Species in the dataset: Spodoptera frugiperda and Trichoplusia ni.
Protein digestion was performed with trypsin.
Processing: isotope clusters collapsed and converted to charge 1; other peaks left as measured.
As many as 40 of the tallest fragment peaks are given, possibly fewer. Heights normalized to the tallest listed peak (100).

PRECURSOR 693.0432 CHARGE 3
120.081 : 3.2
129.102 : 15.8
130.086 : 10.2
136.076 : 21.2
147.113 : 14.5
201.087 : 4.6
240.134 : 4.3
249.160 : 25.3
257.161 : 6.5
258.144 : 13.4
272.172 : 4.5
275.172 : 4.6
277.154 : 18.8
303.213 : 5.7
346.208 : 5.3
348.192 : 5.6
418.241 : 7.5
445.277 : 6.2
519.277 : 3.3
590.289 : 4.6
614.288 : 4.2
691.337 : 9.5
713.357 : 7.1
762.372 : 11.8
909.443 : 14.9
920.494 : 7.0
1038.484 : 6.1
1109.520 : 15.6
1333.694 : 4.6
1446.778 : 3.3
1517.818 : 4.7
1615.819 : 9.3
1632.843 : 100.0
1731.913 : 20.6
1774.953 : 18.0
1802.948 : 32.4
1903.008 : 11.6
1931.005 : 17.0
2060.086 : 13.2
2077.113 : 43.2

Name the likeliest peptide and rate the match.
REEAAGVPARPQALADVAQK
Certainty: secure, 99%

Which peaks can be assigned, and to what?
y1	147.113
y2	275.172
y3	346.208
y4	445.277
b6	614.288
b7	713.357
b10^2	519.277
b13	1333.694
b14	1446.778
b15	1517.818
b16	1632.843
b17	1731.913
b18	1802.948
b19	1931.005
y1-H2O	129.102
y1-NH3	130.086
y2-H2O	257.161
y2-NH3	258.144
y18-NH3	1774.953
y19-H2O	1903.008
b16-NH3	1615.819
precursor	2077.113
internal-EA	201.087